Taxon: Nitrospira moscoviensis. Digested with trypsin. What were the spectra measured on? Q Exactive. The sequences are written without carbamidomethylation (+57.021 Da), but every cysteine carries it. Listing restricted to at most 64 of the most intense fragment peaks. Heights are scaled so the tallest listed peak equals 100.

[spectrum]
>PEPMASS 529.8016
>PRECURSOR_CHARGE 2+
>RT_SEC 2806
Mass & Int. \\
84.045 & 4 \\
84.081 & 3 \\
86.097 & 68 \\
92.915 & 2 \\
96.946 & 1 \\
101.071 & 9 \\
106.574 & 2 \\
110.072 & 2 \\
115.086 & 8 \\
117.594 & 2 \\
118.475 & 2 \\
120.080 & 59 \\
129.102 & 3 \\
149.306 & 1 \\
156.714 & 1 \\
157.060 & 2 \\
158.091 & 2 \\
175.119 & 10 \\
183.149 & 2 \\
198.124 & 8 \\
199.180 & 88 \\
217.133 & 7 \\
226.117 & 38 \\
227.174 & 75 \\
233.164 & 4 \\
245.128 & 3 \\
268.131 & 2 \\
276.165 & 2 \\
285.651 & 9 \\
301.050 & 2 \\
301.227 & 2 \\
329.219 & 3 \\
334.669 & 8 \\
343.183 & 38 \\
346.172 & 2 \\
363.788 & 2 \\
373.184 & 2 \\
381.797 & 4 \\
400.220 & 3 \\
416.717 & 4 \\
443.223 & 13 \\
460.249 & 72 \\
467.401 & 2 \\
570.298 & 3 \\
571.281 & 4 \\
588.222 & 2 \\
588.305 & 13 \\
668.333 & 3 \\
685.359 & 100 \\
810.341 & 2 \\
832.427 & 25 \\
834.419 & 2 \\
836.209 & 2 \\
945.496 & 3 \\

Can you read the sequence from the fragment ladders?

The precursor at m/z 529.8016 with charge 2+ has a neutral mass of 1057.589 Da.

y-ion series, C-terminus onward, starting at 19.018 (water plus a proton):
y1 175.119: +156.101 = R
y2 276.165: +101.046 = T
y4 460.249: +184.084 = a mass that would fit P + S
y5 588.305: +128.056 = Q
y6 685.359: +97.054 = P
y7 832.427: +147.068 = F
Subtracting the last y ion from MH+: 226.17 = perhaps L/I + L/I

Combined: [226.17 Da]FPQ[184.084 Da]TR. These steps give only the mass of each gap.

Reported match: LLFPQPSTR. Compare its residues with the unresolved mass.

LL weighs 226.168, for the gap of 226.17.
PS weighs 184.085, for the gap of 184.084.
Its calculated mass is 1057.592 Da, and the precursor gives 1057.589.

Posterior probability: 99%
Assignments: y1 at 175.119, y2 at 276.165, y4 at 460.249, y5 at 588.305, y6 at 685.359, y6 2+ at 343.183, y7 at 832.427, y7 2+ at 416.717, b2 at 227.174, y1-NH3 at 158.091, y3-NH3 at 346.172, y4-NH3 at 443.223, y5-H2O at 570.298, y5-NH3 at 571.281, y5-H2O 2+ at 285.651, y6-NH3 at 668.333, y6-NH3 2+ at 334.669, a2 at 199.180, internal PQ-CO at 198.124, internal FP-CO at 217.133, internal PQ at 226.117, internal FP at 245.128, internal FPQ at 373.184, imm(Q-NH3) at 84.045, imm(L/I) at 86.097, imm(Q) at 101.071, imm(F) at 120.080